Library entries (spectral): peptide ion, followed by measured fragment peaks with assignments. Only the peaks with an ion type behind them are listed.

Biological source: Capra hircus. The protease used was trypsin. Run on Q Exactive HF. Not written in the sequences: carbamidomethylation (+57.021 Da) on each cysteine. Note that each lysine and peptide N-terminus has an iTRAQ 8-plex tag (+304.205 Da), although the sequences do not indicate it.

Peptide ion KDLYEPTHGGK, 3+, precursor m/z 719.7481
  110.07 ... 100 = imm. H
  136.08 ... 9 = imm. Y
  239.11 ... 6 = int TH
  305.21 ... 16 = whole tag
  351.71 ... 47 = y4++
  369.25 ... 15 = b1++
  402.24 ... 10 = y5++
  426.77 ... 95 = b2++
  450.76 ... 14 = y6++
  451.31 ... 13 = y1+
  483.31 ... 35 = b3++
  508.34 ... 19 = y2+
  548.33 ... 12 = y3-NH3+
  564.84 ... 23 = b4++
  565.36 ... 80 = y3+
  629.36 ... 36 = b5++
  677.89 ... 8 = b6++
  702.41 ... 21 = y4+
  737.52 ... 17 = b1+
  803.47 ... 10 = y5+
  852.53 ... 27 = b2+
  900.52 ... 29 = y6+
  965.62 ... 7 = b3+
  1100.69 ... 7 = a4+
  1128.67 ... 11 = b4+
  1229.72 ... 8 = a5+
  1257.74 ... 18 = b5+
Match probability: 99%